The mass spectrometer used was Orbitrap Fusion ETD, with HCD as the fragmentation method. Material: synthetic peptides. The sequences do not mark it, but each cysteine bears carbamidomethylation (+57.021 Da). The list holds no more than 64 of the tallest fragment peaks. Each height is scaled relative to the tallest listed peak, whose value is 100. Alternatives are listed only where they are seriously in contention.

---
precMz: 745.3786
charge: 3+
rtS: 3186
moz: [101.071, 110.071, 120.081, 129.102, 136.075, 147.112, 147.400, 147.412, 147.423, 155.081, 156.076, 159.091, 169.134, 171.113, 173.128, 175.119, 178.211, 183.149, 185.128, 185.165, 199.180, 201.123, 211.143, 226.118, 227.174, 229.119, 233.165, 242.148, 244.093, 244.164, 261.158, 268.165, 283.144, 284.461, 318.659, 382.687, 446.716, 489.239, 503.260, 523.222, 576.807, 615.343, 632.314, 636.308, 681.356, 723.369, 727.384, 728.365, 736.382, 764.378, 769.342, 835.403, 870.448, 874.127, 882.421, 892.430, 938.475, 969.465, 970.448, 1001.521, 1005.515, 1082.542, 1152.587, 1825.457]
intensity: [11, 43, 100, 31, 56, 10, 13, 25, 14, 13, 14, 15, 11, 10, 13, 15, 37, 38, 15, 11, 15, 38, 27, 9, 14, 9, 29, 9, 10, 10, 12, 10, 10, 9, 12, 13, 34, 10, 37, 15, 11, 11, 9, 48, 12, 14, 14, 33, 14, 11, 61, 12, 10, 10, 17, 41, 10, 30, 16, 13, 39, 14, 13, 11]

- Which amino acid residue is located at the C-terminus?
  Histidine, symbol H.

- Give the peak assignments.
  156.076 y1 +H, 769.342 y7, 882.421 y8 +L, 969.465 y9 +S, 1082.542 y10 +L, 523.222 b5, 636.308 b6 +L, 318.659 b6++, 764.378 b7 +Q, 382.687 b7++, 892.430 b8 +Q, 446.716 b8++, 1005.515 b9 +L, 503.260 b9++, 1152.587 b10 +F, 576.807 b10++, 727.384 y13-NH3++, 938.475 b17-H2O++, 736.382 a7, 171.113 int LG, 173.128 int LS-CO, 201.123 int LS, 233.165 int LF-CO, 242.148 int QL, 244.093 int EN, 261.158 int LF, 101.071 Imm-Q, 110.071 Imm-H, 120.081 Imm-F

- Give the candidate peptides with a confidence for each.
  HDAAQLQQLFLSLGLEENAH (confidence 99%)

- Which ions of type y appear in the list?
  y1, y7, y8, y9 and y10.

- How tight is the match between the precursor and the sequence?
  The calculated value is m/z 745.3782, and the resulting error is +0.5 ppm.